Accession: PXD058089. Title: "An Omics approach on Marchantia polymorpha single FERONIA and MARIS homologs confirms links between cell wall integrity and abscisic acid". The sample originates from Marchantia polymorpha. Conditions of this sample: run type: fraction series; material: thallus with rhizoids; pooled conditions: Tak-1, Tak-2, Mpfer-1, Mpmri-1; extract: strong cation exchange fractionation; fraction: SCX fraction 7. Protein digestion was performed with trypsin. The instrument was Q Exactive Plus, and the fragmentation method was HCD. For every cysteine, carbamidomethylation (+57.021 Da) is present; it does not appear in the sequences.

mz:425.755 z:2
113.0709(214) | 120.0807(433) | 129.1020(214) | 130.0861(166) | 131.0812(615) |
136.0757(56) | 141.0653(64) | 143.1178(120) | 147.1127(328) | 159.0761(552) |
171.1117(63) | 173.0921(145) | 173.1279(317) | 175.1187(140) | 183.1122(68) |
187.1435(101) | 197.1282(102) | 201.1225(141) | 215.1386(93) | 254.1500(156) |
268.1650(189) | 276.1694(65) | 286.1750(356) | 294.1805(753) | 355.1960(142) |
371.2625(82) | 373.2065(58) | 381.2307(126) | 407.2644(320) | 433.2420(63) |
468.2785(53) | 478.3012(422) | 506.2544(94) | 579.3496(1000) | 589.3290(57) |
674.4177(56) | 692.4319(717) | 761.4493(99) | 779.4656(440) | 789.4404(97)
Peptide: ASLTALFK (very strong, 99%)
Modified residues: none
Monoisotopic mass: 849.4960 Da
Precursor neutral mass: 849.495 Da
Marked peaks:
* 120.0807 = imm. F
* 129.1020 = y1-H2O
* 130.0861 = y1-NH3
* 131.0812 = a2
* 141.0653 = b2-H2O
* 147.1127 = y1
* 159.0761 = b2
* 173.0921 = internal TA
* 173.1279 = internal SL-CO
* 183.1122 = internal SL-H2O
* 187.1435 = internal LT-CO
* 197.1282 = internal LT-H2O
* 201.1225 = internal SL
* 215.1386 = internal LT
* 254.1500 = b3-H2O
* 268.1650 = internal LTA-H2O
* 276.1694 = y2-H2O
* 286.1750 = internal LTA
* 294.1805 = y2
* 355.1960 = b4-H2O
* 373.2065 = b4
* 381.2307 = y7-H2O++
* 407.2644 = y3
* 433.2420 = internal TALF
* 478.3012 = y4
* 579.3496 = y5
* 674.4177 = y6-H2O
* 692.4319 = y6
* 761.4493 = y7-H2O
* 779.4656 = y7